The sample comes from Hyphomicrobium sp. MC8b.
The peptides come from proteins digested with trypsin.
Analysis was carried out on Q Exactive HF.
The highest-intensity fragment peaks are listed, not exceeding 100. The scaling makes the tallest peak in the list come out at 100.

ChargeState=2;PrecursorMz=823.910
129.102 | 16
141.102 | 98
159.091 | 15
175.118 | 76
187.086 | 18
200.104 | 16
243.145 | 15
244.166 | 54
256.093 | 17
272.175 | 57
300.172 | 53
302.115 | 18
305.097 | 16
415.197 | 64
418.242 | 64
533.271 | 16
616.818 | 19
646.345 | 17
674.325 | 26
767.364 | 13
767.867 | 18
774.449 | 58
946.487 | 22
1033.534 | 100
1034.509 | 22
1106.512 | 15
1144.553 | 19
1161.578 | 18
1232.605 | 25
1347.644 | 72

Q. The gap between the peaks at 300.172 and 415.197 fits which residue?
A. The peaks are 115.025 apart, matching aspartate (D) with residue mass 115.027.

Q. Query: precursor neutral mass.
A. First m/z − 1.00728, then × 2: 1645.805 Da.

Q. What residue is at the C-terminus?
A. R = arginine.

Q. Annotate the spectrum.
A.
imm W: 159.091
y1: 175.118
int. AQ: 200.104
a2: 272.175
b2: 300.172
int. WD: 302.115
b3: 415.197
y3: 418.242
y4: 533.271
y11^2: 616.818
y5: 646.345
y12^2: 674.325
y13^2: 767.364
y13^2+i: 767.867
y6: 774.449
y8: 946.487
y9: 1033.534
y10-NH3: 1144.553
y10: 1161.578
y11: 1232.605
y12: 1347.644

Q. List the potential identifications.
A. LWDAQSGDKLDKDR
How sure: firm